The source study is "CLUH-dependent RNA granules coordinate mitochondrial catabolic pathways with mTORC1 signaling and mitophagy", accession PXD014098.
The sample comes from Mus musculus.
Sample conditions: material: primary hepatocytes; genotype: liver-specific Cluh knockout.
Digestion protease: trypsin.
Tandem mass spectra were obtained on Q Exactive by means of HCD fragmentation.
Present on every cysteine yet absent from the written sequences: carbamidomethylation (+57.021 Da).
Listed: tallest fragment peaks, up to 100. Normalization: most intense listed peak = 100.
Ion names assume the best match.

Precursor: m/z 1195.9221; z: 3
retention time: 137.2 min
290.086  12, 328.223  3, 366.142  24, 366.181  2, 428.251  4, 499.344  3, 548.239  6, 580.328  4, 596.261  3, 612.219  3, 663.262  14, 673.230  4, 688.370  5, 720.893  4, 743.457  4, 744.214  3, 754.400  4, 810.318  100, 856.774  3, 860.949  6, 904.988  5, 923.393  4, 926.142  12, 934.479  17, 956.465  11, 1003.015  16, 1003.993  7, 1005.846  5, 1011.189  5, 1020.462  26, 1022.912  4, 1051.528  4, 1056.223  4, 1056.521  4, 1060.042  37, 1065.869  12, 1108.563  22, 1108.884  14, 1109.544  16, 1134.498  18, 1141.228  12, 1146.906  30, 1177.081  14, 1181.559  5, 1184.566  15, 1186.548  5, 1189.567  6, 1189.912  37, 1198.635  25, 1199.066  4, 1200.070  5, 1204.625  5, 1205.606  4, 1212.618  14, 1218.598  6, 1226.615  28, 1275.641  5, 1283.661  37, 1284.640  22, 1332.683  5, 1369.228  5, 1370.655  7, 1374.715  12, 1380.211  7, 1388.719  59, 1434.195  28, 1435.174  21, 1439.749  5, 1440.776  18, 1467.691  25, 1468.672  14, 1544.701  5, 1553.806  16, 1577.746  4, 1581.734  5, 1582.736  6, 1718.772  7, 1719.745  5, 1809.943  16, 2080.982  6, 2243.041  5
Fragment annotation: 612.219 (y5), 810.318 (y7), 923.393 (y8), 1020.462 (y9), 1134.498 (y10), 1467.691 (y13), 1581.734 (y14), 1718.772 (y15), 499.344 (b4), 743.457 (b6), 1198.635 (b10), 860.949 (b15++), 934.479 (b16++), 1003.015 (b17++), 1060.042 (b18++), 1108.563 (b19++), 1177.081 (b20++), 1226.615 (b21++), 1283.661 (b22++), 1388.719 (b24++), 1051.528 (b18-NH3++), 1380.211 (b24-NH3++), 1189.912 (prec-H2O+++), 548.239 (int(PTGYE)), 663.262 (int(PTGYED)), 1582.736 (y14 13C)
Sequences that fit:
* IRTKPFPWGDGNHTLFHNPHVNPLPTGYEDE, good
PTMs: none
Chemical formula: C164H233N45O47
Precursor mass error: +6.1 ppm
Matched intensity: 52%
Backbone bonds with an ion: 14 of 30
From protein: Cytochrome c oxidase subunit 6A1, mitochondrial (Cox6a1, P43024)
Species: Mus musculus
Precursor neutral mass: 3584.744 Da